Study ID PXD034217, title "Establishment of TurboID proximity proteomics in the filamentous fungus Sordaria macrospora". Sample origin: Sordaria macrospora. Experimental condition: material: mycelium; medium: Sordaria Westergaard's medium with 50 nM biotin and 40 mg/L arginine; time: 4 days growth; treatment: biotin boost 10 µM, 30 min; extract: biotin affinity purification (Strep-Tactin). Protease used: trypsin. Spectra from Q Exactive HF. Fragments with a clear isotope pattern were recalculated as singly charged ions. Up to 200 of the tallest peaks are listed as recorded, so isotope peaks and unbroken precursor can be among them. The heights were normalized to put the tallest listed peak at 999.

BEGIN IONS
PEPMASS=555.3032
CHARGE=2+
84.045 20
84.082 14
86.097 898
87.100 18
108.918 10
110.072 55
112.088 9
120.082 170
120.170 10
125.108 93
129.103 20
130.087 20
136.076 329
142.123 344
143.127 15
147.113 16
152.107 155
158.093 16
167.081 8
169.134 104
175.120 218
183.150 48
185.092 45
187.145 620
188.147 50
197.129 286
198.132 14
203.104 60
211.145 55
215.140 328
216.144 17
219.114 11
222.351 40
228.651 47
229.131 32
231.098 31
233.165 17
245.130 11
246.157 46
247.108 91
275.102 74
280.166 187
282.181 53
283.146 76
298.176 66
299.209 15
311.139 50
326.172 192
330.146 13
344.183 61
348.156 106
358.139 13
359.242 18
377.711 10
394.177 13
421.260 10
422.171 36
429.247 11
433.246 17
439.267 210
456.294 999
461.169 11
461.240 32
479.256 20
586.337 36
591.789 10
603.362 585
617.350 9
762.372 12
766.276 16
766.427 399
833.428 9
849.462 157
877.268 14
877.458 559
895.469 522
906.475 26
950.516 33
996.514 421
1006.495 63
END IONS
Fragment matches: {"175.120": "y1", "246.157": "y2", "359.242": "y3", "456.294": "y4", "228.651": "y4++", "603.362": "y5", "766.427": "y6", "895.469": "y7", "996.514": "y8", "215.140": "b2", "344.183": "b3", "158.093": "y1-NH3", "229.131": "y2-NH3", "439.267": "y4-NH3", "586.337": "y5-NH3", "877.458": "y7-H2O", "197.129": "b2-H2O", "326.172": "b3-H2O", "187.145": "a2", "183.150": "int(PL-CO)", "203.104": "int(TT[+27.9949]-CO)", "211.145": "int(PL)", "231.098": "int(TT[+27.9949])", "245.130": "int(FP)", "282.181": "int(PLA)", "283.146": "int(YF-CO)", "311.139": "int(YF)", "86.097": "imm L/I", "112.088": "imm R-NH3", "120.082": "imm F", "136.076": "imm Y", "87.100": "imm L/I 13C", "188.147": "a2 13C", "198.132": "b2-H2O 13C", "216.144": "b2 13C"}
Peptide candidates:
1. LTT[+27.9949]YFPLAR, 90%
PTMs: formylation on T3 | Formula: C53H80N12O14 | Calculated monoisotopic mass: 1108.5917 Da | Explained intensity: 78% | Taxon: Sordaria macrospora | Neutral mass: 1108.592 Da | Order not fixed by the main ion series: none